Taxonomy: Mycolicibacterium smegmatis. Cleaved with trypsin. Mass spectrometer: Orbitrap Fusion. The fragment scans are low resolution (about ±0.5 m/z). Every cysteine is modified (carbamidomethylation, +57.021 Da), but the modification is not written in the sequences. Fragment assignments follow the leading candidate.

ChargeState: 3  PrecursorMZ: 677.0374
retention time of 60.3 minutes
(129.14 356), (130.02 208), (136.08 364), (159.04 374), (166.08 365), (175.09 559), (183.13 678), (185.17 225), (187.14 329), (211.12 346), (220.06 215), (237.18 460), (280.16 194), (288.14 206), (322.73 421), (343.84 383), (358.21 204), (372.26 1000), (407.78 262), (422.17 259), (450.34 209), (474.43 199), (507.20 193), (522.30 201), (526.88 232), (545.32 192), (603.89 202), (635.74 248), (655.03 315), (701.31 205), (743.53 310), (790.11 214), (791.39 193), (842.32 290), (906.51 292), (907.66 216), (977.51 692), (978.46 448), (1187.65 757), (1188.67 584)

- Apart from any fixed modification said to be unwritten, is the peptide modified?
  None to report.

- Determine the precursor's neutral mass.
  2028.090 Da, obtained as 3 × (m/z − 1.00728).

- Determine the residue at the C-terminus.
  R, that is, arginine.

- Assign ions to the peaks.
  175.09 is y1, 220.06 is b2-NH3, 237.18 is b2, 288.14 is y2, 343.84 is b7++, 372.26 is b8++, 422.17 is b9++, 526.88 is b11++, 743.53 is b8, 791.39 is y6, 906.51 is y7, 907.66 is y7 isotope, 977.51 is y8, 978.46 is y8 isotope, 1187.65 is y10, 1188.67 is y10 isotope

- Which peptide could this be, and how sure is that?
  #1 VHGVVGHGVPIADEFVQIR (confidence 99%)

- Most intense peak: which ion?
  The ion at m/z 372.26 is b8++, corresponding to the first 8 residues (VHGVVGHG), charge 2+.